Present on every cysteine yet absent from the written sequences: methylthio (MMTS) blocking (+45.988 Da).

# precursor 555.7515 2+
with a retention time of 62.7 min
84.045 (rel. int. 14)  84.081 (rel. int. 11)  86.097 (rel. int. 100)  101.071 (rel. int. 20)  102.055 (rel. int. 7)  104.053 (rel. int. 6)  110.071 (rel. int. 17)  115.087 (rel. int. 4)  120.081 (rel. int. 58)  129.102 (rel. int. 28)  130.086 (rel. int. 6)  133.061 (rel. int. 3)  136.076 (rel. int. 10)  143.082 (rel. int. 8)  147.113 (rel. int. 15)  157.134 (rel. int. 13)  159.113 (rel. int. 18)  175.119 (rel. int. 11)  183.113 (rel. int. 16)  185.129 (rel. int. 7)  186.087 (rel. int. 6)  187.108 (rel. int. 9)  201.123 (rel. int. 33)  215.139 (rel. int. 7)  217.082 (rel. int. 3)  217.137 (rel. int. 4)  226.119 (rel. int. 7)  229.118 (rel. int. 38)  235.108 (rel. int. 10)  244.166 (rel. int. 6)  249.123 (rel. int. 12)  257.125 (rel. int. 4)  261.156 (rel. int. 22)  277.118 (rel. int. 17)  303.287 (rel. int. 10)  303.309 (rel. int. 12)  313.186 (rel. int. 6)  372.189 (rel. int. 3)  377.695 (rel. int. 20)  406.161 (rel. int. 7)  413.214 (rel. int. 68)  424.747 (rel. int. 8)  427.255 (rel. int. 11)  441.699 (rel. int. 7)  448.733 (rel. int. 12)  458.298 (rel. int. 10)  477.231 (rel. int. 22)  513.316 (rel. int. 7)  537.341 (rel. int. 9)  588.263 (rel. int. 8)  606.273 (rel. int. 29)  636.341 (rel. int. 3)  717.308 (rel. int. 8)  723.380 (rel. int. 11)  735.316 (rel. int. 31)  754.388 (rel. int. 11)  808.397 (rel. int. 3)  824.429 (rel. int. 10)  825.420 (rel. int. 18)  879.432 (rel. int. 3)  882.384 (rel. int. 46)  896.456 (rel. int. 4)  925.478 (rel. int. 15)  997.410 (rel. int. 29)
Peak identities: y1 +K at 147.113, y2 +N at 261.156, y4 +SE at 477.231, y5 +E at 606.273, y6 +E at 735.316, y7 +F at 882.384, y7++ at 441.699, y8 +D at 997.410, b2 +LD at 229.118, y1-H2O at 129.102, y1-NH3 at 130.086, y3-H2O at 372.189, y5-H2O at 588.263, y6-H2O at 717.308, a2 at 201.123, internal-ES at 217.082, internal-FE-CO at 249.123, internal-FE at 277.118, internal-FEE at 406.161, immonium E-H2O at 84.045, immonium K-NH3 at 84.081, immonium L/I at 86.097, immonium E at 102.055, immonium F at 120.081
Likeliest peptide: LDFEESENK
Confidence: 99%
Monoisotopic mass: 1109.4877 Da
Mass error: +0.7 ppm
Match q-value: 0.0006
From protein: Bromodomain-containing protein 8 (Brd8, Q8R3B7)
Position in protein: 558-566
Species: Mus musculus
Order not shown by the fragments: S6-E7

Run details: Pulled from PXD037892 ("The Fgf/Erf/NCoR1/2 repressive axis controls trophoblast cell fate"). Material from Mus musculus was analysed. Sample conditions: strain: TSGFP trophoblast stem cell line; material: trophoblast stem cells; genotype: Tbl1x-3xFlag overexpression; treatment: PD0325901; dose: 3 µM; extract: anti-FLAG co-immunoprecipitation of nuclear extract, on-bead digest; method: Q Exactive HF. Digestion protease: trypsin. The spectra were recorded with HCD fragmentation.